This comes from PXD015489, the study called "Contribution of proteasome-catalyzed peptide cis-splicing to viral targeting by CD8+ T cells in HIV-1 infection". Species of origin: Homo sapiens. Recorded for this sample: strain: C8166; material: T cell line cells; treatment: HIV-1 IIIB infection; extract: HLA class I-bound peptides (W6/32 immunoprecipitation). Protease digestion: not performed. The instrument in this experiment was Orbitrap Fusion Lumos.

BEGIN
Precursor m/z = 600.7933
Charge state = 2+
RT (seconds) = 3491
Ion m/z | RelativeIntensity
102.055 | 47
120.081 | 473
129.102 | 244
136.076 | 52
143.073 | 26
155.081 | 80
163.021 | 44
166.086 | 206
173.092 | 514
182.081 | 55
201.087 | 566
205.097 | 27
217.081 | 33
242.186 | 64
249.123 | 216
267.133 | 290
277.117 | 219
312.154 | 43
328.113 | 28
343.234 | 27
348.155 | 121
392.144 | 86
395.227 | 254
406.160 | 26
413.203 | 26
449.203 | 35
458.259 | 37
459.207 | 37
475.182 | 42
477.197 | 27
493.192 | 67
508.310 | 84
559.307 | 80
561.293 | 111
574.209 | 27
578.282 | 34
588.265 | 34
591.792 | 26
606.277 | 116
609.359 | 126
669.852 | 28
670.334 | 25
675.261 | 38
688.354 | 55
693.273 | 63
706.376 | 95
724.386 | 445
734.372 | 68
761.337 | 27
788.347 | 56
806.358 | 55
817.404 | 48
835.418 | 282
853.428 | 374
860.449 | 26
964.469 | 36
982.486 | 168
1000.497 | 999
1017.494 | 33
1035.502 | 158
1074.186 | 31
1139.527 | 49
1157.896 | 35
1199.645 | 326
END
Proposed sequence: AEFEDTLKTF
Match confidence: 99%
Calculated mass: 1199.5710 Da
Intensity explained: 78%
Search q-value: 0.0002
Organism: Homo sapiens
Stretches of unproven order: A1-E2
Peaks accounted for: {"102.055": "imm E", "120.081": "imm F", "166.086": "y1", "173.092": "a2", "201.087": "b2", "217.081": "DT internal", "242.186": "LK internal", "249.123": "y2-H2O", "267.133": "y2", "277.117": "EF internal", "343.234": "TLK internal", "348.155": "b3", "392.144": "FED internal", "395.227": "y3", "406.160": "EFE internal", "449.203": "a4", "458.259": "DTLK internal", "459.207": "EDTL internal", "477.197": "b4", "493.192": "FEDT internal", "508.310": "y4", "574.209": "b5-H2O", "591.792": "parent-H2O²⁺", "609.359": "y5", "675.261": "b6-H2O", "693.273": "b6", "706.376": "y6-H2O", "724.386": "y6", "788.347": "b7-H2O", "806.358": "b7", "835.418": "y7-H2O", "853.428": "y7", "982.486": "y8-H2O", "1000.497": "y8", "1017.494": "b9-H2O", "1035.502": "b9"}